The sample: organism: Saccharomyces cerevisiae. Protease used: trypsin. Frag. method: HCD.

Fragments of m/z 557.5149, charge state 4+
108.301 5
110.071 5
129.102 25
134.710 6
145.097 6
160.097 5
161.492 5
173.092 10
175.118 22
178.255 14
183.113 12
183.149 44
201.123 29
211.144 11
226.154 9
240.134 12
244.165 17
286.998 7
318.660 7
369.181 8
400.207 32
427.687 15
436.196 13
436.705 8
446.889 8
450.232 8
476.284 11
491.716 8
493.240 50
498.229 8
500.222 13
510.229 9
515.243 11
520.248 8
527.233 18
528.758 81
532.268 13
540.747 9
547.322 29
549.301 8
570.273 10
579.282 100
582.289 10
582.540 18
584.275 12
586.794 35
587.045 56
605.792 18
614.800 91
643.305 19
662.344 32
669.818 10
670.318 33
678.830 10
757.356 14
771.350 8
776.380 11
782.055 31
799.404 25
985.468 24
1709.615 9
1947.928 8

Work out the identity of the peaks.
579.282 -> y11^2 | 614.800 -> y12^2 | 528.758 -> y10^2 | 493.240 -> y9^2 | 670.318 -> y13-NH3^2 | 662.344 -> y6 | 400.207 -> y7^2 | 201.123 -> SI internal | 547.322 -> y5 | 799.404 -> y7 | 985.468 -> y9 | 175.118 -> y1 | 643.305 -> b5 | 527.233 -> b9-NH3^2 | 605.792 -> y12-H2O^2 | 427.687 -> b7-NH3^2 | 757.356 -> b6 | 500.222 -> b8^2 | 436.196 -> b7^2 | 183.113 -> SI-H2O internal | 240.134 -> b2-H2O | 515.243 -> b4 | 476.284 -> y4 | 173.092 -> AT internal | 669.818 -> y13-H2O^2 | 570.273 -> y11-H2O^2 | 678.830 -> y13^2 | 520.248 -> y10-NH3^2 | 491.716 -> b8-NH3^2 | 369.181 -> b3-H2O | 145.097 -> AT-CO internal | 110.071 -> immonium H

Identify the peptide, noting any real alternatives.
* KEEQQNNQATAGEHDASITR, 99%

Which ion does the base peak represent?
m/z 579.282 is labelled y11^2, which refers to the last 11 residues (TAGEHDASITR), charge 2+.